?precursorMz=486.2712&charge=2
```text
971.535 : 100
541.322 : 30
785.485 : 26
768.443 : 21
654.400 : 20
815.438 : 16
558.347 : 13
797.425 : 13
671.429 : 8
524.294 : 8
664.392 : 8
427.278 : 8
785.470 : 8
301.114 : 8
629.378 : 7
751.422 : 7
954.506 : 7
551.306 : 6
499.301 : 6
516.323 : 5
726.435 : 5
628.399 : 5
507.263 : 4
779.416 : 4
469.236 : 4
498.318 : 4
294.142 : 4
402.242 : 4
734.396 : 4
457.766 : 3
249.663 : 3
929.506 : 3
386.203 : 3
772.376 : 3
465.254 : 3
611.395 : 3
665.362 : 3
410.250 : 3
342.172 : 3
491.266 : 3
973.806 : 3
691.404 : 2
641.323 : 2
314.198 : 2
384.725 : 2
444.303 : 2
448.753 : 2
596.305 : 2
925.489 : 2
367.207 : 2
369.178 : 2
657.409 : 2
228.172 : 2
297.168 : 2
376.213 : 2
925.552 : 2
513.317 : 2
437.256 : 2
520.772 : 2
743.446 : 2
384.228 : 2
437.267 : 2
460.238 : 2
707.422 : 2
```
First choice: GENINIRR
Confidence: 0.99
Formula: C39H70N16O13
Theoretical neutral mass: 970.5308 Da
Precursor mass error: -3.1 ppm
Share of listed intensity explained: 55%
Backbone bonds with an ion: 7 of 7
Protein match: Elongation factor Ts (tsf, P0A6P3)
Observed mass: 970.528 Da
Termini: one end was not made by the enzyme
Peak labels: 301.114 (b3), 384.725 (y6-17^2), 427.278 (y3-17), 444.303 (y3), 448.753 (y7-18^2), 457.766 (y7^2), 541.322 (y4-17), 558.347 (y4), 641.323 (b6), 654.400 (y5-17), 671.429 (y5), 768.443 (y6-17), 779.416 (b7-18), 785.470 (y6), 797.425 (b7), 971.535 (prec)

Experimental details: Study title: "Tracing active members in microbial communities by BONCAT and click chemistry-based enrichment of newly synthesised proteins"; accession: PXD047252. Species listed for the study: Saccharomyces cerevisiae and Escherichia coli str. K-12 substr. W3110. Conditions of this sample: extract: newly synthesised protein eluate (amino acid-blocked streptavidin beads). The sample was digested using trypsin. The mass spectrometer used for acquisition was Bruker Daltonics timsTOF series.